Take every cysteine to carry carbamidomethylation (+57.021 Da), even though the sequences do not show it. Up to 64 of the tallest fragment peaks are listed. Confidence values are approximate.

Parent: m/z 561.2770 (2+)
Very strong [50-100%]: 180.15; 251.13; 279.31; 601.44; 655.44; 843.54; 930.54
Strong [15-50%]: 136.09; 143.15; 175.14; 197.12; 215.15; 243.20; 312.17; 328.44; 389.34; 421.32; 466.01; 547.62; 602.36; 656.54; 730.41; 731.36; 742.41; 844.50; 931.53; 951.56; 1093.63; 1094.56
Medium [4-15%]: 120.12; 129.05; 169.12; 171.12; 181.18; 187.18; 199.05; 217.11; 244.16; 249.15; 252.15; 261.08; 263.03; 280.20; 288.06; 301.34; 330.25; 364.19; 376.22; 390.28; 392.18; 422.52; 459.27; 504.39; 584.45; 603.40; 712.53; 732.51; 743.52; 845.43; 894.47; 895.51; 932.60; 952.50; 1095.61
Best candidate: DYLEPDTIR [confident, 99%]
PTMs: none
Elemental formula: C49H76N12O18
Theoretical neutral mass: 1120.5401 Da
Precursor mass error: -0.5 ppm
Intensity explained: 42%
Backbone bonds with an ion: 6 of 8
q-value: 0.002
Species: Exaiptasia diaphana
Measured neutral mass: 1120.539 Da
Order not shown by the fragments: D1-Y2, T7-I8
Fragment ions:
136.09  immonium Y
175.14  y1
251.13  a2
261.08  b2-H2O
279.31  b2
301.34  y5^2+
364.19  a3
389.34  y3
392.18  b3
504.39  y4
601.44  y5
602.36  y5 13C
730.41  y6
731.36  y6 13C
843.54  y7
844.50  y7 13C

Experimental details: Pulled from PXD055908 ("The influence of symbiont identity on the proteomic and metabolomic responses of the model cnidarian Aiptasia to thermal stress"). Sample: Exaiptasia diaphana. Recorded for this sample: material: host tissue fraction (symbionts removed). The peptides come from proteins digested with trypsin. Measured on Orbitrap Fusion Lumos (HCD). Fragment tolerance: 0.5 m/z.